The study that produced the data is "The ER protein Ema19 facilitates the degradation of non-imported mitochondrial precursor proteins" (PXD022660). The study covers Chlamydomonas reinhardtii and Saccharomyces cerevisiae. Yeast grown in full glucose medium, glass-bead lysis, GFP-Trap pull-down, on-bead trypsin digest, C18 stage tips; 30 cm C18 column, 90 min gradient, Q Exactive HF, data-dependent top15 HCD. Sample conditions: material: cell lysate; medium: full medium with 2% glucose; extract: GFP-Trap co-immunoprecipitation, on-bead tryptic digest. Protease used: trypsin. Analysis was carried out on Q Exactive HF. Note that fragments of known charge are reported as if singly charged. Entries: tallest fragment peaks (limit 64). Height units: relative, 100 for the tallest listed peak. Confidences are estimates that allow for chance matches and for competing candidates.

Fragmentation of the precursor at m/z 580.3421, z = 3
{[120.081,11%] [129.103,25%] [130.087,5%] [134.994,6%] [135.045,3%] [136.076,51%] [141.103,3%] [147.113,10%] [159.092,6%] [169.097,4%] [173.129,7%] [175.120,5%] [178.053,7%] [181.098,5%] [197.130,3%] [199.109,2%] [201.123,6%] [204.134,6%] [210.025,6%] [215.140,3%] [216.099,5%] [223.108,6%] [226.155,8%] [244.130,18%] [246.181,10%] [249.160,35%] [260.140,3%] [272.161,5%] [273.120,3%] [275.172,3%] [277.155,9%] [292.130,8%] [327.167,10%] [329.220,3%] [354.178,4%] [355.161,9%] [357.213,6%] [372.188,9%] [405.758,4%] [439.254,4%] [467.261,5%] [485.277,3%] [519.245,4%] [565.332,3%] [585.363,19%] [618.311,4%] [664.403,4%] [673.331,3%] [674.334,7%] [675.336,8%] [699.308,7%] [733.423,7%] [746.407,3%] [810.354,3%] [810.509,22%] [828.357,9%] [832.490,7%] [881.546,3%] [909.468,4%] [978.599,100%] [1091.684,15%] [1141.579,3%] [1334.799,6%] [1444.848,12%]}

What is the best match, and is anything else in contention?
IYQSGVIPAPKPIEVK
Probability: 0.99

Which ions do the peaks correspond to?
147.11 = y1 | 246.18 = y2 | 585.36 = y5 | 810.51 = y7 | 405.76 = y7^2 | 881.55 = y8 | 978.60 = y9 | 1091.68 = y10 | 1334.80 = y13 | 277.16 = b2 | 129.10 = y1-H2O | 130.09 = y1-NH3 | 357.21 = y3-H2O | 1444.85 = y14-H2O | 249.16 = a2 | 141.10 = int(PA-CO) | 169.10 = int(PA) | 216.10 = int(QS) | 226.16 = int(PK) | 244.13 = int(SGV) | 273.12 = int(QSG) | 292.13 = int(YQ) | 372.19 = int(QSGV) | 439.25 = int(PIEV) | 565.33 = int(PKPIE) | 664.40 = int(PKPIEV) | 136.08 = immonium Y

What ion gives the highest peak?
The peak at m/z 978.599 is assigned to y9, which represents the last 9 residues (PAPKPIEVK), charge 1+.

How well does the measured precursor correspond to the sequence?
Theoretical m/z = 580.3416, thus error = +0.9 ppm.

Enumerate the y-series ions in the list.
y1, y2, y5, y7, y8, y9, y10 and y13.

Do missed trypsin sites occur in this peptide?
No missed sites.